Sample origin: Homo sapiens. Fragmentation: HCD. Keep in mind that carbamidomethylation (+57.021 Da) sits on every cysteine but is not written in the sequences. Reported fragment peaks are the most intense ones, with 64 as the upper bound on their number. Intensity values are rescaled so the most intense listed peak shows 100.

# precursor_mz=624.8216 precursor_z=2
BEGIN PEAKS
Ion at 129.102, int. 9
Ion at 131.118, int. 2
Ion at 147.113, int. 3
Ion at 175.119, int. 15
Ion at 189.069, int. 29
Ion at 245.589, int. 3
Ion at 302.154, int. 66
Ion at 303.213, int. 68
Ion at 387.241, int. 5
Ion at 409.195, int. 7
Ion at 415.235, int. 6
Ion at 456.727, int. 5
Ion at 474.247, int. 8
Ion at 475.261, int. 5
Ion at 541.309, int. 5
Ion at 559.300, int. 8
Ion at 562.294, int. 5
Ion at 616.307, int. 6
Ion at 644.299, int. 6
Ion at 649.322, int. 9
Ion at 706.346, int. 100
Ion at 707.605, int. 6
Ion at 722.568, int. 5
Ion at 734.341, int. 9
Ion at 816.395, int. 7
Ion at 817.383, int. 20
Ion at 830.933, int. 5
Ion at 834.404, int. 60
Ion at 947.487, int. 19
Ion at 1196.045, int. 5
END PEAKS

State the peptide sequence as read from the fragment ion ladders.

Taking the precursor at m/z 624.8216 with its charge of 2+, we get a neutral mass of 1247.629 Da.

y series, reading in from the C-terminus, initial value water plus a proton (19.018):
y1 175.119: +156.101 = R
y2 303.213: +128.094 = K
y4 475.261: +172.048 = a gap consistent with D + G
y5 562.294: +87.033 = S
y6 649.322: +87.028 = S
y7 706.346: +57.024 = G
y8 834.404: +128.058 = Q
y9 947.487: +113.083 = L/I
From the end of the y ladder to the whole peptide (MH+): 301.15 = an unresolved gap

b series, reading in from the N-terminus, initial value a proton (1.007):
b2 189.069: +188.062 = a gap consistent with G + M, or S + T
b3 302.154: +113.085 = L/I
b4 415.235: +113.081 = L/I

These steps get as far as (188.062 Da)LLQGSS(172.048 Da)KR, leaving the gaps open. L is written for L/I.

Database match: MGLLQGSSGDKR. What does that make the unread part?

188.062 Da is MG, whose residues add up to 188.062.
172.048 Da is GD, whose residues add up to 172.048.
Peptide mass: 1247.629 Da (calculated).

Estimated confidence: confident, 99%
Assigned peaks: 175.119 -> y1, 189.069 -> b2, 302.154 -> b3, 303.213 -> y2, 387.241 -> a4, 409.195 -> y8-NH3++, 415.235 -> b4, 474.247 -> y9++, 475.261 -> y4, 559.300 -> y11++, 562.294 -> y5, 616.307 -> p-NH3++, 649.322 -> y6, 706.346 -> y7, 816.395 -> y8-H2O, 817.383 -> y8-NH3, 834.404 -> y8, 947.487 -> y9